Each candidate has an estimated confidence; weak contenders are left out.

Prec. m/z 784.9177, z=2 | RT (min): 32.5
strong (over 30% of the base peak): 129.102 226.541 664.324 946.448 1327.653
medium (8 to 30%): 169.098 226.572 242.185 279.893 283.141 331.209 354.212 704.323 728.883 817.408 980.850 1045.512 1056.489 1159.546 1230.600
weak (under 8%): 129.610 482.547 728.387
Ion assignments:
- y3, 331.209
- y6, 704.323
- y7, 817.408
- y8, 946.448
- y9, 1045.512
- y10, 1159.546
- y11, 1230.600
- y12, 1327.653
- y12^2+, 664.324
- y13^2+, 728.387
- b2, 242.185
- int. PA, 169.098
- int. PAN, 283.141
- y13^2+ isotope, 728.883
Putative IDs: {"IKPANVELEEDGVR": "99%"}
PTMs: none; Intensity explained: 50%; Source protein: Septin-type G domain-containing protein (FOMPIDRAFT_1021904, S8EGC6); Neutral mass: 1567.821 Da

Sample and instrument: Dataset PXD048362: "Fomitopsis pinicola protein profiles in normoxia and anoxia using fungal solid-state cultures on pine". The sample analysed here came from Fomitopsis pinicola. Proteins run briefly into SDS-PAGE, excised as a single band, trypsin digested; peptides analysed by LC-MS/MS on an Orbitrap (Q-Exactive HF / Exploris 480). Digestion protease: trypsin. Data acquired on Orbitrap Exploris 480.